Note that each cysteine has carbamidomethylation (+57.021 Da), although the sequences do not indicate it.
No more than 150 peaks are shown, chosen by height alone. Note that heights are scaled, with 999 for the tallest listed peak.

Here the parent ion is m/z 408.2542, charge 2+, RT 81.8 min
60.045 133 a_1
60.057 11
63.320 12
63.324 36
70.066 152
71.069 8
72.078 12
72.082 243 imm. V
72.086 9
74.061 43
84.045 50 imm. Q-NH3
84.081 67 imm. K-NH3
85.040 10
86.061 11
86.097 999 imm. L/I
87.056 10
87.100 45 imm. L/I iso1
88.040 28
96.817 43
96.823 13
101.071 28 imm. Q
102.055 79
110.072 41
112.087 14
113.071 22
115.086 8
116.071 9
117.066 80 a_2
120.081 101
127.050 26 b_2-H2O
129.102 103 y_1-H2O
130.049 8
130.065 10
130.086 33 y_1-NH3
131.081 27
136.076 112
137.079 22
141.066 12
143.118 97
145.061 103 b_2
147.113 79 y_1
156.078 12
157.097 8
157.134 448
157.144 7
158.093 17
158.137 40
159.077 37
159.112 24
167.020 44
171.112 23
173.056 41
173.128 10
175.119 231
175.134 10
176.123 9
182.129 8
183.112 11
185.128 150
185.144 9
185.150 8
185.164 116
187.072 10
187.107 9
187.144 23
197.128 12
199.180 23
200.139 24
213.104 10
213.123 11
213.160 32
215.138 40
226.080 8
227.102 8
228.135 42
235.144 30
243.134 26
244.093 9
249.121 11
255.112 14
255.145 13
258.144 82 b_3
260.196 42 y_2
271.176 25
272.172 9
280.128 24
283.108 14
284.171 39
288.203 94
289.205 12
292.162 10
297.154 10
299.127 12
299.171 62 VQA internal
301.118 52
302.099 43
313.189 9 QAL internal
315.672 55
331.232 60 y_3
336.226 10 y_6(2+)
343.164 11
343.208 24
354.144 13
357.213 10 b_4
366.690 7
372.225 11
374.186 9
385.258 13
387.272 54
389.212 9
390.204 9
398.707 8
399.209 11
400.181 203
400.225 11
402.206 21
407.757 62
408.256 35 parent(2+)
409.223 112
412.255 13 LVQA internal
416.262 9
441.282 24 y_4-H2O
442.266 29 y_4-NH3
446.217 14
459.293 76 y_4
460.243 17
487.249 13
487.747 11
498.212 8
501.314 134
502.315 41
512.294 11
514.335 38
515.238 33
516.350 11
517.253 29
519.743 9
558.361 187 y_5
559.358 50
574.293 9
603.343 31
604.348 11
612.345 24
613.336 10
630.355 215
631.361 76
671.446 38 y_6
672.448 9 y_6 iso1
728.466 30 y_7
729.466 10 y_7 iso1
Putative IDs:
* SGLVQALK | 0.99
Modified residues: none
Formula: C36H66N10O11
Intensity explained: 38%
Bonds covered: 7 of 7
Neutral mass: 814.494 Da
Specificity: one end was not made by the enzyme
Order taken from the database: none

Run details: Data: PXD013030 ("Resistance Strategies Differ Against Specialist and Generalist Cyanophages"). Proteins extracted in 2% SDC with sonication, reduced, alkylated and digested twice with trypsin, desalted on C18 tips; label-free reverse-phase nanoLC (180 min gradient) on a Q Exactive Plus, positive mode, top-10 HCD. Sample conditions: organism: Synechococcus; treatment: uninfected. The proteins were cleaved with trypsin. Fragmentation type: HCD.